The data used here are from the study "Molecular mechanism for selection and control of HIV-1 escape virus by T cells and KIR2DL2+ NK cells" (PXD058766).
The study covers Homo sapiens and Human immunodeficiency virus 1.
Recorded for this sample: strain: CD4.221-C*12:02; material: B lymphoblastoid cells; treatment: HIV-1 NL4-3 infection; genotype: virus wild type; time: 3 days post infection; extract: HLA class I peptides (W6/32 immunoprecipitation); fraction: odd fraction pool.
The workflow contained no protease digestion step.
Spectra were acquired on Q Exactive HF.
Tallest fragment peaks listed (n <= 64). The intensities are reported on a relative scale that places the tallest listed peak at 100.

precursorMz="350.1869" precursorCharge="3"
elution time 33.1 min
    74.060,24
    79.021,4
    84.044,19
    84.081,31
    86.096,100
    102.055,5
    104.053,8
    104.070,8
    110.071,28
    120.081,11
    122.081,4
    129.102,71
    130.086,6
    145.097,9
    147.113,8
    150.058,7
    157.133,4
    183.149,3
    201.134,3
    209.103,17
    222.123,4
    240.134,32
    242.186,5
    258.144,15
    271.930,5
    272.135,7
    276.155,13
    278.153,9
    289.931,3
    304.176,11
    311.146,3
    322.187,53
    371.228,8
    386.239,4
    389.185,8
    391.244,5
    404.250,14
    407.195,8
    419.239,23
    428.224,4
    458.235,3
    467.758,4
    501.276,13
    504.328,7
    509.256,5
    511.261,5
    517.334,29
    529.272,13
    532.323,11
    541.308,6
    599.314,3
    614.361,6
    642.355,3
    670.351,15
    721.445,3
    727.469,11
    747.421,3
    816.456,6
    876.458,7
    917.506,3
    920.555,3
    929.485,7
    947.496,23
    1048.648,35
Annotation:
- 150.058: y1 +M
- 278.153: y2 +K
- 407.195: y3 +E
- 876.458: y7
- 947.496: y8 +A
- 458.235: b4
- 529.272: b5 +A
- 642.355: b6 +I
- 389.185: y3-H2O
- 929.485: y8-H2O
- 511.261: b5-H2O
- 74.060: a1
- 145.097: a2
- 501.276: a5
- 614.361: a6
- 371.228: internal-IEK
- 428.224: internal-AREA
- 84.044: immonium E-H2O
- 84.081: immonium K-NH3
- 86.096: immonium L/I
- 102.055: immonium E
- 104.053: immonium M
Potential peptides:
  TAREAIEKM [firm]
Modified residues: none; Monoisotopic mass: 1047.5383 Da; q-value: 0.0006; From protein: Transcription factor IIIB 90 kDa subunit (BRF1, Q92994); Position in protein: 520-528; Taxon: Homo sapiens; Neutral mass: 1047.539 Da; Order not fixed by the main ion series: R3-E4
Further peaks fit a co-eluting peptide: HAIPIIKEK, charge 3, m/z 350.22; its peaks: y1 147.113, b2 209.103, y2 276.155, b3 322.187, y3 404.250, b4 419.239, y4 517.334, b5 532.323, y6 727.469